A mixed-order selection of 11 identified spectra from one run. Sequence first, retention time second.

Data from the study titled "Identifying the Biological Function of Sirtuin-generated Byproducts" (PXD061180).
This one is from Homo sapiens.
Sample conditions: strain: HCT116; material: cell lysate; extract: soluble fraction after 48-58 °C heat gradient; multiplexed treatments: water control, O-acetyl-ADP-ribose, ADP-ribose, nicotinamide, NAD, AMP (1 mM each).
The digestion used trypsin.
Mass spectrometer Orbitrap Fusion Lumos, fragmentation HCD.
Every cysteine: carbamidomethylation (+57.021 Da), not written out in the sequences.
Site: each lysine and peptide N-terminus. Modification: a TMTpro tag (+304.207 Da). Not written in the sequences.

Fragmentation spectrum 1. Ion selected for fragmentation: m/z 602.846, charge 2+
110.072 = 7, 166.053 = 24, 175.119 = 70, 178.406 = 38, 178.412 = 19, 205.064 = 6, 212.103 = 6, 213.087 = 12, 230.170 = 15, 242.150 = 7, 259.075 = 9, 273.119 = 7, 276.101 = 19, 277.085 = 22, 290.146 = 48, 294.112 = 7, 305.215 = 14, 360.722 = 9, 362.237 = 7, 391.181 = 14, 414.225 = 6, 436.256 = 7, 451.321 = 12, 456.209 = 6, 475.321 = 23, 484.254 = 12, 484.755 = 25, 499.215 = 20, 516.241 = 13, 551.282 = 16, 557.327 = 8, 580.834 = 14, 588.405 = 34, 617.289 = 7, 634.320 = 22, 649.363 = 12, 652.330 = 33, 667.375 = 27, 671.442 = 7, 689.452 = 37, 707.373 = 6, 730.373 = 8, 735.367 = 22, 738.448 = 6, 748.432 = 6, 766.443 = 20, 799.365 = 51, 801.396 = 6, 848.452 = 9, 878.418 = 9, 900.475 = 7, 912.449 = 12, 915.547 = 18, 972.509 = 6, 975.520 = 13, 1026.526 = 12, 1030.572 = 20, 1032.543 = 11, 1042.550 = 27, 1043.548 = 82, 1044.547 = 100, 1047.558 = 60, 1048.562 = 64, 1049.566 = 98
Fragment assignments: 175.119 y1, 290.146 y2, 516.241 y4, 617.289 y5, 730.373 y6, 362.237 b1, 475.321 b2, 588.405 b3, 689.452 b4, 915.547 b6, 1030.572 b7, 273.119 y2-17, 499.215 y4-17, 671.442 b4-18, 305.215 whole tag
Candidate peptides:
1. GLITPEDR, probability 0.99
Eluted at 19.0 min

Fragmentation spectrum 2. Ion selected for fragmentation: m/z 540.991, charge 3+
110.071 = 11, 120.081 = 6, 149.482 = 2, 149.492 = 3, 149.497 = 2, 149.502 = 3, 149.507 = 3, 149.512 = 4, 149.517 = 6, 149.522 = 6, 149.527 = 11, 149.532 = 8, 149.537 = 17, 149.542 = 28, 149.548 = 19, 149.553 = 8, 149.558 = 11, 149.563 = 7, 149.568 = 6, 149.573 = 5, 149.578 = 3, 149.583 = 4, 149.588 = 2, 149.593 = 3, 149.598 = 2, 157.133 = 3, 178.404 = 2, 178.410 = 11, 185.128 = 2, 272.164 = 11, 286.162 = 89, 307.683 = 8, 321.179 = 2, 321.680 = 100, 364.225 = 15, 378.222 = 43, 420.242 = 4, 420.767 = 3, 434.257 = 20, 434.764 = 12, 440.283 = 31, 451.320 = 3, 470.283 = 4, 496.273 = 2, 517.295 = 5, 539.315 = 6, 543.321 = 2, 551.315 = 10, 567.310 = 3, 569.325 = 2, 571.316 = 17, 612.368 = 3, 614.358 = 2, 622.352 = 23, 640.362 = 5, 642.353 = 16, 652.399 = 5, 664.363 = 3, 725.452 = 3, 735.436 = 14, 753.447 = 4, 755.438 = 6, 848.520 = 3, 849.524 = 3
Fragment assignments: 451.320 y1, 753.447 y4, 571.316 b2, 286.162 b2^2, 642.353 b3, 321.680 b3^2, 755.438 b4, 378.222 b4^2, 434.764 b5^2, 735.436 y4-18, 848.520 y5-18, 543.321 a2, 614.358 a3, 157.133 int(AI-28), 185.128 int(AI), 110.071 H immonium, 849.524 y5-18 iso1
Candidate peptides:
1. HEAILSNTK, probability 0.85
Eluted at 51.8 min

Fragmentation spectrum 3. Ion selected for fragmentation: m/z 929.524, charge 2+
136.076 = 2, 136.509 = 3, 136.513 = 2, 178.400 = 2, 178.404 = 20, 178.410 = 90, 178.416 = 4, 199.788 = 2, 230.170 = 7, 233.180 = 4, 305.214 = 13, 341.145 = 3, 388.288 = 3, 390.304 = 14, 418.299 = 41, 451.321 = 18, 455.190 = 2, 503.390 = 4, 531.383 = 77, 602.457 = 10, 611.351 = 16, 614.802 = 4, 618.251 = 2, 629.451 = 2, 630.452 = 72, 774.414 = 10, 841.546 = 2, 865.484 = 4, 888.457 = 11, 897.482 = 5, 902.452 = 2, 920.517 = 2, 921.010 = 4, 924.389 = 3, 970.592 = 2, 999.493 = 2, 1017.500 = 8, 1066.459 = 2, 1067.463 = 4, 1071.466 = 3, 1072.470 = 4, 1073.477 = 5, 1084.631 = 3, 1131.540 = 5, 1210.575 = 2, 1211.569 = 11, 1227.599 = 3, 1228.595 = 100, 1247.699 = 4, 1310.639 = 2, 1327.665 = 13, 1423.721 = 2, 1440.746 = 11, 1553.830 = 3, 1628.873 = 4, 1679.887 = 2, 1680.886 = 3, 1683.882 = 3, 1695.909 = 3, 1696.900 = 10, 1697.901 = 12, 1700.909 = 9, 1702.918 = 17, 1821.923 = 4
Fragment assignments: 451.321 y1, 611.351 y2, 774.414 y3, 888.457 y4, 1017.500 y5, 1131.540 y6, 1228.595 y7, 614.802 y7^2, 1327.665 y8, 1440.746 y9, 418.299 b1, 531.383 b2, 630.452 b3, 841.546 b5, 970.592 b6, 1084.631 b7, 1247.699 b8, 999.493 y5-18, 1210.575 y7-18, 1211.569 y7-17, 1310.639 y8-17, 1423.721 y9-17, 390.304 a1, 503.390 a2, 602.457 a3, 920.517 parent-18^2, 921.010 parent-17^2, 341.145 int(PNE), 455.190 int(PNEN), 618.251 int(PNENY), 136.076 Y immonium, 305.214 whole tag
Candidate peptides:
1. LLVPNENYCK, probability 0.99
Eluted at 43.0 min

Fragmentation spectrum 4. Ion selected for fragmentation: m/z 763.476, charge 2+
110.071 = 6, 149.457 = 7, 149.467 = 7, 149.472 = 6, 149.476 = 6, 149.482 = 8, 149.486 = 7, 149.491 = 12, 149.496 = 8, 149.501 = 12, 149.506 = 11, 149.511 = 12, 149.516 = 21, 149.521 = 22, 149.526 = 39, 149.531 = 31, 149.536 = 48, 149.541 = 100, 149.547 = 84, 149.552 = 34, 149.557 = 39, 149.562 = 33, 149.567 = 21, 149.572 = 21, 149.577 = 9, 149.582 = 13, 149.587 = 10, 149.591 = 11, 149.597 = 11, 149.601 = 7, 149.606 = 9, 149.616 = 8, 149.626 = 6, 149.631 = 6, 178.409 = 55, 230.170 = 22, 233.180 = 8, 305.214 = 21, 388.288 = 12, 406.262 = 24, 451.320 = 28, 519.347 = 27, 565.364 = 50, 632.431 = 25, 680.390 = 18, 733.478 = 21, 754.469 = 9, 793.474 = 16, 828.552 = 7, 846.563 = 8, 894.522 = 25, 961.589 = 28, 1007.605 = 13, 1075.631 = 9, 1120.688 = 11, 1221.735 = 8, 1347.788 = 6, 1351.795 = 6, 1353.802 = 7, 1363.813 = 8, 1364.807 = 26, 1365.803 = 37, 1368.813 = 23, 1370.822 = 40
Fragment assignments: 451.320 y1, 565.364 y2, 680.390 y3, 793.474 y4, 894.522 y5, 1007.605 y6, 1120.688 y7, 406.262 b1, 519.347 b2, 632.431 b3, 733.478 b4, 846.563 b5, 961.589 b6, 1075.631 b7, 828.552 b5-18, 754.469 parent-18^2, 305.214 whole tag
Candidate peptides:
1. TLLTLDNK, probability 0.99
Eluted at 47.7 min

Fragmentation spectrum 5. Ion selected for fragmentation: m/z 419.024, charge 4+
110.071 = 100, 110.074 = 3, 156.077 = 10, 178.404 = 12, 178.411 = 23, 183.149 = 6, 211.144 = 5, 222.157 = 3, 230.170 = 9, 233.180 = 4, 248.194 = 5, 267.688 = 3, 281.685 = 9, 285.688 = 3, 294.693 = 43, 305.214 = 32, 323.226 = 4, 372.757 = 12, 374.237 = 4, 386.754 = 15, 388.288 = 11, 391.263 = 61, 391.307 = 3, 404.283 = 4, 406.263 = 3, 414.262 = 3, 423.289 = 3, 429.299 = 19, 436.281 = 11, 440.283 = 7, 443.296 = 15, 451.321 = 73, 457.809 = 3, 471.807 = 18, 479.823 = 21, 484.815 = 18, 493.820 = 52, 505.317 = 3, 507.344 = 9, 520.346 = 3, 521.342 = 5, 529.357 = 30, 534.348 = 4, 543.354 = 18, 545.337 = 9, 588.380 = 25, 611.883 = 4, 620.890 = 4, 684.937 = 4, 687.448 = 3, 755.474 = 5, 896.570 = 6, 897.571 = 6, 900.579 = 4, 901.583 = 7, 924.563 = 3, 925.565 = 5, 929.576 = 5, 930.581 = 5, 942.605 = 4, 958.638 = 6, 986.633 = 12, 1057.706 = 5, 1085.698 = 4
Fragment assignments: 451.321 y1, 588.380 y2, 294.693 y2^2, 687.448 y3, 901.583 y5, 406.263 b1, 281.685 b2^2, 386.754 b4^2, 443.296 b5^2, 986.633 b6, 493.820 b6^2, 1085.698 b7, 543.354 b7^2, 611.883 b8^2, 545.337 b2-17, 755.474 b4-17, 484.815 b6-18^2, 534.348 b7-18^2, 958.638 a6, 1057.706 a7, 183.149 int(PI-28), 211.144 int(PI), 110.071 H immonium, 305.214 whole tag
Candidate peptides:
1. TRPIITVHK, probability 0.99
Eluted at 17.2 min

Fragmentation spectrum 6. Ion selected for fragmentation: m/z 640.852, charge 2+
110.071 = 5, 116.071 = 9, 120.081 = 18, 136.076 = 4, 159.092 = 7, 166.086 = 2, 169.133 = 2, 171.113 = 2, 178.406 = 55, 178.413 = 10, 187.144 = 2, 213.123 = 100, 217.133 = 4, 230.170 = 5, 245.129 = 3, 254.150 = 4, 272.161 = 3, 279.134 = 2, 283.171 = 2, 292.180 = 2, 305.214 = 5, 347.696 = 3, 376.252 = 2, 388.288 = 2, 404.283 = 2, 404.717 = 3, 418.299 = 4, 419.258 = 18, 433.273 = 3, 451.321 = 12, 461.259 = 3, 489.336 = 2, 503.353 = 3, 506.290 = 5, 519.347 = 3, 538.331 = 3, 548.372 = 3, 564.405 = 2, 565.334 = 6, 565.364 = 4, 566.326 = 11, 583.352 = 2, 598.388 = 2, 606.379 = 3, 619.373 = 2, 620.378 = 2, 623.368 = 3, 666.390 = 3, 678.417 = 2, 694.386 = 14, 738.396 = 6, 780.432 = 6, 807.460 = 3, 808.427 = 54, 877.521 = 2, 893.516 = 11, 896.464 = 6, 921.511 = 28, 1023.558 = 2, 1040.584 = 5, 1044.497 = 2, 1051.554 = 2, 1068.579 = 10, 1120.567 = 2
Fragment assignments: 116.071 y1, 213.123 y2, 419.258 b1, 566.326 b2, 694.386 b3, 808.427 b4, 921.511 b5, 1068.579 b6, 1051.554 b6-17, 538.331 a2, 666.390 a3, 780.432 a4, 893.516 a5, 1040.584 a6, 217.133 int(FP-28), 245.129 int(FP), 120.081 F immonium, 305.214 whole tag
Candidate peptides:
1. NFQNIFPP, probability 0.99
Eluted at 73.7 min

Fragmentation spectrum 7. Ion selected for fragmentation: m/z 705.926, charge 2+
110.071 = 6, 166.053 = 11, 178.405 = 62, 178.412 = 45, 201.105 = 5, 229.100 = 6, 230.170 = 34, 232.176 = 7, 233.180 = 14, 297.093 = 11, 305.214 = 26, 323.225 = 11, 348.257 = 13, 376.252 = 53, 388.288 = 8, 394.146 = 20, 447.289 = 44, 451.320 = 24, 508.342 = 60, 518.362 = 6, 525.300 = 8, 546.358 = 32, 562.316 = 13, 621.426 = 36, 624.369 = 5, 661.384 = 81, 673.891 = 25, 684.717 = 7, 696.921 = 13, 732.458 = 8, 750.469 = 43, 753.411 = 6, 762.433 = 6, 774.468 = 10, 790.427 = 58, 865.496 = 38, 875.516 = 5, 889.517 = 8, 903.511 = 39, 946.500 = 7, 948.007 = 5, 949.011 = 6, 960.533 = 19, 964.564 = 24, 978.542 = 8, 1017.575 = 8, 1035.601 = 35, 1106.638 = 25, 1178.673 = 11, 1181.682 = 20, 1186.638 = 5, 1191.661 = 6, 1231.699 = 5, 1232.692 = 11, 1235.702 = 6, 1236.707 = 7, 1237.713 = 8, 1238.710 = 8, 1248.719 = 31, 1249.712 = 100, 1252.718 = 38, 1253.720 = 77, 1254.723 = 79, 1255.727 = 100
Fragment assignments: 451.320 y1, 508.342 y2, 621.426 y3, 750.469 y4, 865.496 y5, 964.564 y6, 1035.601 y7, 376.252 b1, 447.289 b2, 546.358 b3, 661.384 b4, 790.427 b5, 903.511 b6, 960.533 b7, 732.458 y4-18, 348.257 a1, 518.362 a3, 762.433 a5, 875.516 a6, 696.921 parent-18^2, 305.214 whole tag
Candidate peptides:
1. AAVDELGK, probability 0.99
Eluted at 24.8 min

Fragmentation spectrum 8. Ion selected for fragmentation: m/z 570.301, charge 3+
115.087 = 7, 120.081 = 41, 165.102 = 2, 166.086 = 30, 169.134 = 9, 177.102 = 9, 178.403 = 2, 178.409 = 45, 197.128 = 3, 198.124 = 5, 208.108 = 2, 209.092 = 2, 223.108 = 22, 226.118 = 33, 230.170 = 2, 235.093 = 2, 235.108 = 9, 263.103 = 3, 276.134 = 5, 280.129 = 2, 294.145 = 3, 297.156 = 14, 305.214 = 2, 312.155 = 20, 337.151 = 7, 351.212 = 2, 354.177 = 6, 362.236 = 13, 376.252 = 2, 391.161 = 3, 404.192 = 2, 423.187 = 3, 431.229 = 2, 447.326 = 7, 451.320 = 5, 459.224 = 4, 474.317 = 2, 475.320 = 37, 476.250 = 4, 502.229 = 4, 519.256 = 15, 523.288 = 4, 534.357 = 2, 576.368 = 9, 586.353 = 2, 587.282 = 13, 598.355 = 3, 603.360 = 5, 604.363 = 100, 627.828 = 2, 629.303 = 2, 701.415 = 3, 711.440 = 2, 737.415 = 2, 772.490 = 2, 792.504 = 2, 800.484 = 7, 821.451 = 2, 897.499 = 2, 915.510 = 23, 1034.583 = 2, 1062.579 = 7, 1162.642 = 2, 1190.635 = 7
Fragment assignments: 166.086 y1, 223.108 y2, 294.145 y3, 519.256 y5, 362.236 b1, 475.320 b2, 604.363 b3, 701.415 b4, 800.484 b5, 915.510 b6, 1062.579 b7, 1190.635 b8, 276.134 y3-18, 404.192 y4-18, 502.229 y5-17, 586.353 b3-18, 897.499 b6-18, 447.326 a2, 576.368 a3, 772.490 a5, 1034.583 a7, 1162.642 a8, 169.134 int(PV-28), 197.128 int(PV), 198.124 int(QP-28), 226.118 int(QP), 235.108 int(DF-28), 263.103 int(DF), 297.156 int(PQA), 312.155 int(PVD), 354.177 int(QPQ), 391.161 int(DFQ), 459.224 int(PVDF), 587.282 int(PVDFQ), 120.081 F immonium, 305.214 whole tag
Candidate peptides:
1. GLEPVDFQPQAGF, probability 0.99
Eluted at 80.9 min

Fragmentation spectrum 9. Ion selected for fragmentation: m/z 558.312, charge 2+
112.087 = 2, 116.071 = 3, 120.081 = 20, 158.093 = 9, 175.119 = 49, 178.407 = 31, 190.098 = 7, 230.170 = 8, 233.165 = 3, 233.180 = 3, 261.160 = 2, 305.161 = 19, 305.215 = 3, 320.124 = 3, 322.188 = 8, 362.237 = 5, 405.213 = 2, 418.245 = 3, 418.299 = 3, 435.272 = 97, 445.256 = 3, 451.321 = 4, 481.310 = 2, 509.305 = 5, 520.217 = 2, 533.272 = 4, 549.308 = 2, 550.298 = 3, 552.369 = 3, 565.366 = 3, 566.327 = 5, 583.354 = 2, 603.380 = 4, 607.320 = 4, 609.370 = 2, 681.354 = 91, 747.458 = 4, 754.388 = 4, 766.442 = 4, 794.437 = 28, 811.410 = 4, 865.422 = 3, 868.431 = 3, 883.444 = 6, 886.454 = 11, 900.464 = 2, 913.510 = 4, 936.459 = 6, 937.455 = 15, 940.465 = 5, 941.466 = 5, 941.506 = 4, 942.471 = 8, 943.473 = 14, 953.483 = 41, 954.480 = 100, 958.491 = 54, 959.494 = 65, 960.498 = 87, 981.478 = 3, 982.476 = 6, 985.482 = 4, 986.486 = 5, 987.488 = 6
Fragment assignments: 175.119 y1, 322.188 y2, 435.272 y3, 550.298 y4, 607.320 y5, 754.388 y6, 362.237 b1, 509.305 b2, 566.327 b3, 681.354 b4, 794.437 b5, 941.506 b6, 158.093 y1-17, 305.161 y2-17, 418.245 y3-17, 533.272 y4-17, 481.310 a2, 766.442 a5, 913.510 a6, 549.308 parent-18^2, 320.124 int(FGD), 112.087 R-17 immonium, 120.081 F immonium, 305.215 whole tag
Candidate peptides:
1. GFGDIFR, probability 0.99
Eluted at 47.4 min

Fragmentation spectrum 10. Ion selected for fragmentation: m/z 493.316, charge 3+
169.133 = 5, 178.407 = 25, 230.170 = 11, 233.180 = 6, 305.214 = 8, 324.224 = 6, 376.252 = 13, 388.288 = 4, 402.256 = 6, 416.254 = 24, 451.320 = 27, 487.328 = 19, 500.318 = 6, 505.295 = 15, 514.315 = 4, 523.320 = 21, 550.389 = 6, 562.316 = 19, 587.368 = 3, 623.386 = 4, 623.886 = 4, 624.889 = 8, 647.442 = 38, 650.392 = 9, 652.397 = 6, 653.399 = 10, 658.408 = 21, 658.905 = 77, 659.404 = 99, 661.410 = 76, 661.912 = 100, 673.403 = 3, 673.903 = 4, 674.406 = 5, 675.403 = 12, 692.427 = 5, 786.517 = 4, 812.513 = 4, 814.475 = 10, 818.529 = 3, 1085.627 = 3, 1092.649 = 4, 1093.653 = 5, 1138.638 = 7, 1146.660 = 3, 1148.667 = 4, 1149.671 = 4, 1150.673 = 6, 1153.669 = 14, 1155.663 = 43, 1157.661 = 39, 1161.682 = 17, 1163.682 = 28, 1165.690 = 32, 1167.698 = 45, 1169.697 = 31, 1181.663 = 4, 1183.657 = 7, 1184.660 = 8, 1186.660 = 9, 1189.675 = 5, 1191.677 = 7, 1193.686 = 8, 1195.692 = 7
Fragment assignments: 451.320 y1, 550.389 y2, 647.442 y3, 324.224 y3^2, 487.328 y6^2, 376.252 b1, 505.295 b2, 562.316 b3, 675.403 b4, 416.254 b5^2, 514.315 b7^2, 786.517 y4-17, 814.475 b5-17, 305.214 whole tag
Candidate peptides:
1. AEGLRPVK, probability 0.99
Eluted at 15.8 min

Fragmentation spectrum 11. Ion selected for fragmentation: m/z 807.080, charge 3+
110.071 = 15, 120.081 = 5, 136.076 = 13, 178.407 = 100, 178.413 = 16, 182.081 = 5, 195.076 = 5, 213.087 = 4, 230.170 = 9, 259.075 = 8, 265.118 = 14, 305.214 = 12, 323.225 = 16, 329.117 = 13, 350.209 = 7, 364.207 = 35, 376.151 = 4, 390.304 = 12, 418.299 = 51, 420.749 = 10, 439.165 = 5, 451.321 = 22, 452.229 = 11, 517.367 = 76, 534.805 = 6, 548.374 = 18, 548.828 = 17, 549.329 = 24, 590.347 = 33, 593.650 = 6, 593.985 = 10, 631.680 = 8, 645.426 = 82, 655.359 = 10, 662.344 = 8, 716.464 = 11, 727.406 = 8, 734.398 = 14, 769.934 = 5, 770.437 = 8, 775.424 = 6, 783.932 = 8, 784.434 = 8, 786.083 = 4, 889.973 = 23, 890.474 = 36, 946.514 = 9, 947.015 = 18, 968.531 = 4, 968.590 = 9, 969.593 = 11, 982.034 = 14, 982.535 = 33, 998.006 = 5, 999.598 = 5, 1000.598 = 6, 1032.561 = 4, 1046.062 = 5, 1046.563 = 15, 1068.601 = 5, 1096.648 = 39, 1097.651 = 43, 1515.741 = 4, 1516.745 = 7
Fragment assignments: 182.081 y1, 329.117 y2, 590.347 b3, 727.406 b4, 364.207 b4^2, 420.749 b5^2, 1068.601 b7, 534.805 b7^2, 734.398 b10^2, 783.932 b11^2, 889.973 b13^2, 946.514 b14^2, 982.034 b15^2, 1046.062 b16^2, 265.118 y2-64, 439.165 y3-18, 1515.741 y13-64, 775.424 b11-17^2, 110.071 H immonium, 136.076 Y immonium, 305.214 whole tag, 784.434 b11^2 iso1, 890.474 b13^2 iso1, 947.015 b14^2 iso1, 1516.745 y13-64 iso1
Candidate peptides:
1. GLDHLLDENRVPDLAQM[Oxidation]Y, probability 0.98
Eluted at 71.6 min